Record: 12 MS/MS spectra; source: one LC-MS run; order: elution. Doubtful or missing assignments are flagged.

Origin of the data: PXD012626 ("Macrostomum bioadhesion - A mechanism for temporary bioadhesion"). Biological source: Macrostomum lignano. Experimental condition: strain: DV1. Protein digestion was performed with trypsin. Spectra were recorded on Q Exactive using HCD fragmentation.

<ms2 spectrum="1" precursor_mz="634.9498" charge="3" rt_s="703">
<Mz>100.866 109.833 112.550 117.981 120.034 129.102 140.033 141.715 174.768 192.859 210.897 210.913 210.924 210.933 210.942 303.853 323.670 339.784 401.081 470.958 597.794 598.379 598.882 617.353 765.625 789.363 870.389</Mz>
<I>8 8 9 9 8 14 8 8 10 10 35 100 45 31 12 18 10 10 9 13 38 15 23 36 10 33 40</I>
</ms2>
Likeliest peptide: unknown

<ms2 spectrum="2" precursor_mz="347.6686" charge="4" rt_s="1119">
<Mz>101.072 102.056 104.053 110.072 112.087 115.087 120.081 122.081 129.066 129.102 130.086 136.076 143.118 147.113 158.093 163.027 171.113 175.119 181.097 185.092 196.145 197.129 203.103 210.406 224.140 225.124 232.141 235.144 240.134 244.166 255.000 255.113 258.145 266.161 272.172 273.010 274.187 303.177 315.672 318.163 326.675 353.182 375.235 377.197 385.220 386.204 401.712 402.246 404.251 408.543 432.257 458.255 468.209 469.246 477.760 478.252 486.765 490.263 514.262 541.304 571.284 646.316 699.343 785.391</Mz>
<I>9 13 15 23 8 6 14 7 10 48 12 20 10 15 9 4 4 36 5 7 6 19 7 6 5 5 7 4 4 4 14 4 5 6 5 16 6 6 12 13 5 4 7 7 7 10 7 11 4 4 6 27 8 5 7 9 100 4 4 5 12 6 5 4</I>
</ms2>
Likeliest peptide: QLEDMTEHKEK, 0.90
Share of listed intensity explained: 28%
Annotation:
147.11 y1
404.25 y3
541.30 y4
386.20 y6^2
129.10 y1-H2O
130.09 y1-NH3
258.15 y2-H2O
326.68 y5-H2O^2
377.20 y6-H2O^2
224.14 b2-H2O
225.12 b2-NH3
353.18 b3-H2O
468.21 b4-H2O
101.07 a1
102.06 E immonium
104.05 M immonium
110.07 H immonium

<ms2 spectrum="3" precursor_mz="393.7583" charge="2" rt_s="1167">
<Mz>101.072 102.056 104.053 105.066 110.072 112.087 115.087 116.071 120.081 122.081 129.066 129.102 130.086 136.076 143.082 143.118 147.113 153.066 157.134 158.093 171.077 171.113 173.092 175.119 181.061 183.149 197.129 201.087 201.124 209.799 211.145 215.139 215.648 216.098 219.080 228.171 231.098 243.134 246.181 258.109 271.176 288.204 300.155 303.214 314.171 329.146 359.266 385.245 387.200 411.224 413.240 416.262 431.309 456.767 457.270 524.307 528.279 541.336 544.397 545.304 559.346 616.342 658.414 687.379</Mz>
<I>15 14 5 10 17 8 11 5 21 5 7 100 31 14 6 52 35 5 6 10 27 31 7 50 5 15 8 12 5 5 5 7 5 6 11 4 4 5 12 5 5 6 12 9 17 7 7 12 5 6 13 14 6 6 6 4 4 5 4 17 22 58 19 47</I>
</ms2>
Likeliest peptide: KVAELVK, 0.98
Share of listed intensity explained: 30%
Annotation:
147.11 y1
246.18 y2
359.27 y3
559.35 y5
658.41 y6
228.17 b2
541.34 b5
129.10 y1-H2O
130.09 y1-NH3
211.15 b2-NH3
411.22 b4-NH3
524.31 b5-NH3
385.25 prec-NH3^2
102.06 E immonium

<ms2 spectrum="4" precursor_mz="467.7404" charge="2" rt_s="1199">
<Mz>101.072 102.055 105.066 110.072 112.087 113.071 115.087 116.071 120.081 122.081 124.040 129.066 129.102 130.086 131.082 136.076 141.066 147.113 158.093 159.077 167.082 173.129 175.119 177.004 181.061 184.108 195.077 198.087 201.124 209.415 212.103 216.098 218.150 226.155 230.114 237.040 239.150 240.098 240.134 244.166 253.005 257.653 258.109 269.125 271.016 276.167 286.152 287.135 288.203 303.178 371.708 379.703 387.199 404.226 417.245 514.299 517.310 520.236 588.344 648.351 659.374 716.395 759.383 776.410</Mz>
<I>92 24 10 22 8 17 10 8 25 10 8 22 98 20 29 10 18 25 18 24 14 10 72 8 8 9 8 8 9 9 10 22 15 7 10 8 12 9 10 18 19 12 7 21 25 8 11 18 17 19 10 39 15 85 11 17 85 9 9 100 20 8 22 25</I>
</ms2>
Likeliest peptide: ASQMITQR, 0.90
Share of listed intensity explained: 54%
Annotation:
175.12 y1
303.18 y2
404.23 y3
517.31 y4
648.35 y5
776.41 y6
159.08 b2
287.14 b3
158.09 y1-NH3
286.15 y2-NH3
387.20 y3-NH3
759.38 y6-NH3
379.70 y6-H2O^2
141.07 b2-H2O
269.13 b3-H2O
131.08 a2
198.09 internal SQ-H2O
212.10 internal TQ-H2O
216.10 internal SQ
230.11 internal TQ
101.07 Q immonium
112.09 R-NH3 immonium

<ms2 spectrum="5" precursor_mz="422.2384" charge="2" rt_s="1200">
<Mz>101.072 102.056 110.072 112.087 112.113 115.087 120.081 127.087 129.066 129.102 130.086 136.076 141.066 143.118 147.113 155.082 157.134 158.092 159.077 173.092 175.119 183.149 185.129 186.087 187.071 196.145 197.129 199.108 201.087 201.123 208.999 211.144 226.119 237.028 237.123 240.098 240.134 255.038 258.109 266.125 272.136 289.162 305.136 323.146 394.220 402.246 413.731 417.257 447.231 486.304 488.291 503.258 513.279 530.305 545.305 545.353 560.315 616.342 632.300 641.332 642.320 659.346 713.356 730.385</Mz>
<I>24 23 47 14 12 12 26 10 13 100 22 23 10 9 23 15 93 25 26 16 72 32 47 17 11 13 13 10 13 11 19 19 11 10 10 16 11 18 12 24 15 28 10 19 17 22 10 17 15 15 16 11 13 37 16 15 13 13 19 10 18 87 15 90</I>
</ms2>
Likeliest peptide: LAEQIRN, 0.40; LAEQLRN, 0.40; IAEQQVR, 0.15
Annotation for the leading candidate:
289.16 y2
402.25 y3
530.31 y4
659.35 y5
730.39 y6
185.13 b2
272.14 y2-NH3
513.28 y4-NH3
641.33 y5-H2O
642.32 y5-NH3
713.36 y6-NH3
157.13 a2
101.07 Q immonium
102.06 E immonium
112.09 R-NH3 immonium

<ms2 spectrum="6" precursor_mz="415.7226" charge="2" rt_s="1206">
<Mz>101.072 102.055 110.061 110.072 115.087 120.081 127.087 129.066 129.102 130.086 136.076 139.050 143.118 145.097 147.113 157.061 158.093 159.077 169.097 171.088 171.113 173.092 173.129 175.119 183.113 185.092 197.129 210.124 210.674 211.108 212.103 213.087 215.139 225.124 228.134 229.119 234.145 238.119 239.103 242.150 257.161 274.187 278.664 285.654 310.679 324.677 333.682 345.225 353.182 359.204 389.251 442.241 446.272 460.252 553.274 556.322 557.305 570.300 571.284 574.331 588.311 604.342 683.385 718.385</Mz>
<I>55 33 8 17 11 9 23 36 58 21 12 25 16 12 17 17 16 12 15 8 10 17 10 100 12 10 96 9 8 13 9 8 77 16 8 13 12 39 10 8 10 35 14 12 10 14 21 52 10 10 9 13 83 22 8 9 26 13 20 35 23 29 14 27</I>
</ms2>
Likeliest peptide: QLEDAVR, 0.75; ELDQAVR, 0.10; anything else, 0.15
Annotation for the leading candidate:
175.12 y1
274.19 y2
345.23 y3
460.25 y4
242.15 b2
158.09 y1-NH3
257.16 y2-NH3
442.24 y4-H2O
571.28 y5-H2O
225.12 b2-NH3
353.18 b3-H2O
101.07 a1
102.06 E immonium

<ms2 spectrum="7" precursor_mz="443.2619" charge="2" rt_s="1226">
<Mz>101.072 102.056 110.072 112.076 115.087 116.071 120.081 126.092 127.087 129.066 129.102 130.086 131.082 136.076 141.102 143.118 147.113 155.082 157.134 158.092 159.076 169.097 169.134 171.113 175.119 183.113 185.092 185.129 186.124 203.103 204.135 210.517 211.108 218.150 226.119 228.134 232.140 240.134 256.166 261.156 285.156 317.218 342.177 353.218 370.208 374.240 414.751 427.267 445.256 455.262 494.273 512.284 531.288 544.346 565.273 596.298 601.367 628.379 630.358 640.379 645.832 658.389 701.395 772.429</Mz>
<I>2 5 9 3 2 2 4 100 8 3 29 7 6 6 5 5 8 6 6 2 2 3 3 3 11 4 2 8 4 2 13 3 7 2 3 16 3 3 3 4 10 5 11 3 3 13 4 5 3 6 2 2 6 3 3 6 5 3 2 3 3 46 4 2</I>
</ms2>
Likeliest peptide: IAAVGGGVNK, 0.90
Share of listed intensity explained: 17%
Annotation:
147.11 y1
261.16 y2
531.29 y6
630.36 y7
701.40 y8
772.43 y9
185.13 b2
256.17 b3
129.10 y1-H2O
130.09 y1-NH3
157.13 a2

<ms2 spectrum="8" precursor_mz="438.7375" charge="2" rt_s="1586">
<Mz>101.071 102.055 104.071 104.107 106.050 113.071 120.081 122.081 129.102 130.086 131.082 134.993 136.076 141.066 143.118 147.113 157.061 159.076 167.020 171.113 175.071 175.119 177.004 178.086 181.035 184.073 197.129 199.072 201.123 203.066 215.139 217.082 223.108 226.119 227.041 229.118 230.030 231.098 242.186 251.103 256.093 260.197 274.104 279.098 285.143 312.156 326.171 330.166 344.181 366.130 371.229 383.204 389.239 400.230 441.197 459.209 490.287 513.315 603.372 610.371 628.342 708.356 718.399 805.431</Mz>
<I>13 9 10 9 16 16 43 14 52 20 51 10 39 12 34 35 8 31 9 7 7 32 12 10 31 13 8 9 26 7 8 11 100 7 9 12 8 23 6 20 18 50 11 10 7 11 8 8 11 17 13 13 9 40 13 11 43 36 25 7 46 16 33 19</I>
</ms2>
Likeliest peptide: ASDITELK, 0.99
Share of listed intensity explained: 38%
Annotation:
147.11 y1
260.20 y2
389.24 y3
490.29 y4
603.37 y5
718.40 y6
805.43 y7
159.08 b2
274.10 b3
129.10 y1-H2O
130.09 y1-NH3
242.19 y2-H2O
371.23 y3-H2O
141.07 b2-H2O
256.09 b3-H2O
131.08 a2
312.16 internal DIT-H2O
326.17 internal ITE-H2O
330.17 internal DIT
344.18 internal ITE
459.21 internal DITE
102.06 E immonium
Probably mixed in: SYDLPQR, charge 2, m/z 439.72; its peaks: y1 175.12, b2 251.10, b3 366.13, y3 400.23, y4 513.32, y5 628.34

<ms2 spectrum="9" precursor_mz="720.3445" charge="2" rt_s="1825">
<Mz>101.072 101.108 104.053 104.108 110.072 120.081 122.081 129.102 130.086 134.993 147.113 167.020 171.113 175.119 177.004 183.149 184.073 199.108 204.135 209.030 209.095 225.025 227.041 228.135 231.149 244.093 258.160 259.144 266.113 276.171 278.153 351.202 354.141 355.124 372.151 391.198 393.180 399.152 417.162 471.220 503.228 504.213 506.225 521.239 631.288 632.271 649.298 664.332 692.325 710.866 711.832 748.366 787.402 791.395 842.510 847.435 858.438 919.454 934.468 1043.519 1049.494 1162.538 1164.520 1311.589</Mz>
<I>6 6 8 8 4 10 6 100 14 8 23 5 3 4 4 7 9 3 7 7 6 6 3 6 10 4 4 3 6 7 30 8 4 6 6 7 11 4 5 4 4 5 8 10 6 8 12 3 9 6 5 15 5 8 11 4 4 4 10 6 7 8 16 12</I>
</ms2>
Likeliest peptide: KFDDSVVQQDMK, 0.99
Share of listed intensity explained: 72%
Annotation:
147.11 y1
278.15 y2
393.18 y3
521.24 y4
649.30 y5
748.37 y6
847.44 y7
934.47 y8
1049.49 y9
1164.52 y10
1311.59 y11
276.17 b2
391.20 b3
506.23 b4
692.33 b6
791.40 b7
919.45 b8
1162.54 b10
129.10 y1-H2O
130.09 y1-NH3
503.23 y4-H2O
504.21 y4-NH3
631.29 y5-H2O
632.27 y5-NH3
258.16 b2-H2O
259.14 b2-NH3
101.11 a1
664.33 a6
711.83 prec-NH3^2
228.14 internal VQ
244.09 internal QD
372.15 internal QQD
417.16 internal DDSV
471.22 internal VQQD
101.07 Q immonium
104.05 M immonium
120.08 F immonium

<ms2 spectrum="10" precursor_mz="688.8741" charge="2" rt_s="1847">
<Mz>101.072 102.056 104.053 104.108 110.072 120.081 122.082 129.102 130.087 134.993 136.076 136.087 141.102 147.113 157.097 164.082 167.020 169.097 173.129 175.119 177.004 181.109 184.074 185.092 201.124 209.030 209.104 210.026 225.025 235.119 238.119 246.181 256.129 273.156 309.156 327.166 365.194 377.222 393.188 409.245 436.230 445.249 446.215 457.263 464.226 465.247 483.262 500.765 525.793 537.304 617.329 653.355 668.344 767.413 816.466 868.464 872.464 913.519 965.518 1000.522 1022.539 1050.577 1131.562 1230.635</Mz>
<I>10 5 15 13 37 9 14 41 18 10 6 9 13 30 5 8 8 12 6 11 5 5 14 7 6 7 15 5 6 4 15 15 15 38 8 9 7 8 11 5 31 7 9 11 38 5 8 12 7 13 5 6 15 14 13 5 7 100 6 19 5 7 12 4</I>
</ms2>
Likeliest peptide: APSAHPPTLQMVK, 0.99
Share of listed intensity explained: 71%
Annotation:
147.11 y1
246.18 y2
377.22 y3
816.47 y7
913.52 y8
457.26 y8^2
1050.58 y9
525.79 y9^2
653.36 y12^2
169.10 b2
256.13 b3
327.17 b4
464.23 b5
872.46 b9
1000.52 b10
500.77 b10^2
1131.56 b11
1230.64 b12
129.10 y1-H2O
130.09 y1-NH3
238.12 b3-H2O
309.16 b4-H2O
446.22 b5-H2O
141.10 a2
436.23 a5
157.10 internal PS-CO
181.11 internal AH-CO
185.09 internal PS
209.10 internal AH
235.12 internal HP
393.19 internal PSAH
409.25 internal PPTL
537.30 internal PPTLQ
668.34 internal PPTLQM
101.07 Q immonium
104.05 M immonium
110.07 H immonium

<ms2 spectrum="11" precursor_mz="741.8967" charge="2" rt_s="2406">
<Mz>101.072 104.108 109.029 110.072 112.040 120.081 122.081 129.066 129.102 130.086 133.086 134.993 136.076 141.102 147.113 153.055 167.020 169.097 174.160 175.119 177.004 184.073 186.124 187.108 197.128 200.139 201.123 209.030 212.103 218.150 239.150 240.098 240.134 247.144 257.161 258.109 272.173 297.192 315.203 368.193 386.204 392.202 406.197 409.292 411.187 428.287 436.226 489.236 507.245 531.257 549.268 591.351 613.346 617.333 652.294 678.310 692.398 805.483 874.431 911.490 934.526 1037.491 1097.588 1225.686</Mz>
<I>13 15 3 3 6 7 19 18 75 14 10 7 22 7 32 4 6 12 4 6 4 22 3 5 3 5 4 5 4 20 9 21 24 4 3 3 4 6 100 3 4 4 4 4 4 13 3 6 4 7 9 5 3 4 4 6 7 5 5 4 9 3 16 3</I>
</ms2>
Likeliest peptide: (+42.01)-SQKYELTYLPAK, 0.99
Share of listed intensity explained: 67%
Annotation:
147.11 y1
218.15 y2
315.20 y3
428.29 y4
591.35 y5
692.40 y6
805.48 y7
934.53 y8
1097.59 y9
1225.69 y10
613.35 y10^2
258.11 b2
386.20 b3
549.27 b4
678.31 b5
129.10 y1-H2O
130.09 y1-NH3
200.14 y2-H2O
201.12 y2-NH3
297.19 y3-H2O
240.10 b2-H2O
368.19 b3-H2O
531.26 b4-H2O
874.43 b7-H2O
1037.49 b8-H2O
141.10 internal PA-CO
169.10 internal PA
257.16 internal QK
406.20 internal YEL
507.25 internal YELT
101.07 Q immonium
136.08 Y immonium

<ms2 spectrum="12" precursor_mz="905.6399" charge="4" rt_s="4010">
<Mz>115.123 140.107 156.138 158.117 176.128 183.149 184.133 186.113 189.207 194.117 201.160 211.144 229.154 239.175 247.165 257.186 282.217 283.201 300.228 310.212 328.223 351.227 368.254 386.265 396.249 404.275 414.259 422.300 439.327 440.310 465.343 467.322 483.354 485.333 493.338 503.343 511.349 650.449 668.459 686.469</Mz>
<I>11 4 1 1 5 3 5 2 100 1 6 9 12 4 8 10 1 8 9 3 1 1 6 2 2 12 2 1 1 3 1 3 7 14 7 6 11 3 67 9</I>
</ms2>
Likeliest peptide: no confident match